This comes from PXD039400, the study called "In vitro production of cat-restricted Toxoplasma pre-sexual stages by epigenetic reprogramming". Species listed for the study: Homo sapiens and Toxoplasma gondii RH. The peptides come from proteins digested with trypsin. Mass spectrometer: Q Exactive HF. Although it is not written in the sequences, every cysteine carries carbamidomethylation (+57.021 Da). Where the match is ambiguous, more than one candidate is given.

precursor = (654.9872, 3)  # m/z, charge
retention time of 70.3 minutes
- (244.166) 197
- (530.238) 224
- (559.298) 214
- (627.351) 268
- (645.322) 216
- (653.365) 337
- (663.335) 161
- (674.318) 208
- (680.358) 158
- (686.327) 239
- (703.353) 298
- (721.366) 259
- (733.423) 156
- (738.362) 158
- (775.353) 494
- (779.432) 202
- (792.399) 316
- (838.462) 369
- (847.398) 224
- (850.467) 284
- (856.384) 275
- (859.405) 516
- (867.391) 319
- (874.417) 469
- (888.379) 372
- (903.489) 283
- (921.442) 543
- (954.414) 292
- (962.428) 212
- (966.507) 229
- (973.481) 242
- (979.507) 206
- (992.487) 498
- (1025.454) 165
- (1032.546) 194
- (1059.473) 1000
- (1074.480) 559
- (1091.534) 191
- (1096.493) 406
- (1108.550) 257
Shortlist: {"DGIKLETFPDEERNDGK": "good, 90%"}
Modified residues: none | Mass error: +3.4 ppm | Cleavages seen: 4 of 16 | Species: Toxoplasma gondii | Measured neutral mass: 1961.940 Da | Stretches of unproven order: D1-K4, L5-F8, E11-K17
Explained peaks:
| m/z | ion |
|---|---|
| 847.40 | y7 |
| 962.43 | y8 +D |
| 1059.47 | y9 +P |
| 530.24 | y9^2+ |
| 775.35 | y13^2+ |
Probable co-eluting peptide: NHPLSATAEAVVDEEGTPK [z=3] - y2 244.17, b7 721.37, b8 792.40, y8 874.42, b9 921.44, y9 973.48, b10 992.49